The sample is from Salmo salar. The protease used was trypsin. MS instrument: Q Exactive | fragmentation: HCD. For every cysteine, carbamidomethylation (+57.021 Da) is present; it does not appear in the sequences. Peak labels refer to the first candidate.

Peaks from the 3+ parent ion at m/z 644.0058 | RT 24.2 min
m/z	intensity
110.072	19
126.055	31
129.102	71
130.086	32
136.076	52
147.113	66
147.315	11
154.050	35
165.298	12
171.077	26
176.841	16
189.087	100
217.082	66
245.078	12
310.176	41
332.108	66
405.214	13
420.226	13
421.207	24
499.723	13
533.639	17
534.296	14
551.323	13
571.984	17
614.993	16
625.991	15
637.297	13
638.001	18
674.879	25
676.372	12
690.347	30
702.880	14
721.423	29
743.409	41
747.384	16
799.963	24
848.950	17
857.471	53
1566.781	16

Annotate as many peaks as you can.
189.087 a2 | 129.102 y1-H2O | 217.082 b2 | 332.108 b3 | 147.113 y1 | 857.471 y14++ | 136.076 Y immonium | 743.409 y12++ | 310.176 y2 | 130.086 y1-NH3 | 690.347 b12++ | 721.423 y6 | 674.879 y11++ | 799.963 y13++ | 421.207 y3-NH3 | 110.072 H immonium | 638.001 precursor-H2O+++ | 533.639 y13+++ | 571.984 y14+++ | 848.950 y14-NH3++ | 614.993 y15+++ | 534.296 y4-NH3 | 420.226 y3-H2O | 551.323 y4 | 405.214 internal LQY | 245.078 internal ED

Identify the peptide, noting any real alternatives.
1) SEDLHRVEDKGLLQYK - almost certain